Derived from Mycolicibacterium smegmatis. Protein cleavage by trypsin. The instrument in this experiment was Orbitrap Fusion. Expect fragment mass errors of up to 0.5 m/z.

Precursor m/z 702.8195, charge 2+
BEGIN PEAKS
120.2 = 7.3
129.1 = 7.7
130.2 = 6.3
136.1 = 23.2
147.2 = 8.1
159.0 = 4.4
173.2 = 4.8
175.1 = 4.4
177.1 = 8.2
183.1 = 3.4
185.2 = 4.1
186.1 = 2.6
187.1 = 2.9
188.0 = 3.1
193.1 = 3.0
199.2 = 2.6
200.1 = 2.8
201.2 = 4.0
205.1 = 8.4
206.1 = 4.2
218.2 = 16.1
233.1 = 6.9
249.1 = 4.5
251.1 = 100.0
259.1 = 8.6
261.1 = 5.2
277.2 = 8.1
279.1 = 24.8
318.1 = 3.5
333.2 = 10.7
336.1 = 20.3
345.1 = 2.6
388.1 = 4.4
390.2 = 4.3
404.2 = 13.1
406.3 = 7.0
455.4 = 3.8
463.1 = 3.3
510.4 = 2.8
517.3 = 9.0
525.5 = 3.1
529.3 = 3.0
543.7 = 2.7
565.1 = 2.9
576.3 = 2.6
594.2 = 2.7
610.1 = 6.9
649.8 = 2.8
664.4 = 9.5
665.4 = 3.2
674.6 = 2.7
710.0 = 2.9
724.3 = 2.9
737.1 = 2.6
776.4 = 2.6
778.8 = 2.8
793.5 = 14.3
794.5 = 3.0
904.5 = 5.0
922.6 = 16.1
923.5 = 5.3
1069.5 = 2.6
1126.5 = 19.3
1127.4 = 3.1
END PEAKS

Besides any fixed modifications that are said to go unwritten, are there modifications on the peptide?
No, there is none to report.

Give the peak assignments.
mz,ion
120.2,imm. F
129.1,y1-H2O
136.1,imm. Y
147.2,y1
200.1,y2-H2O
201.2,y2-NH3
218.2,y2
251.1,a2
261.1,b2-H2O
279.1,b2
318.1,b3-H2O
333.2,y3
336.1,b3
404.2,y4
517.3,y5
594.2,b5-H2O
664.4,y6
665.4,y6 M+1
776.4,y7-NH3
793.5,y7
794.5,y7 M+1
904.5,y8-H2O
922.6,y8
923.5,y8 M+1
1069.5,y9
1126.5,y10
1127.4,y10 M+1

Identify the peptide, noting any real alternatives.
DYGFEEFLADAK
ID confidence: high
Also possible: none close

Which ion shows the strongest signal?
m/z: 251.1 | Ion: a2 | Description: the first 2 residues (DY), charge 1+, minus CO

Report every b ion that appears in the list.
b2 and b3.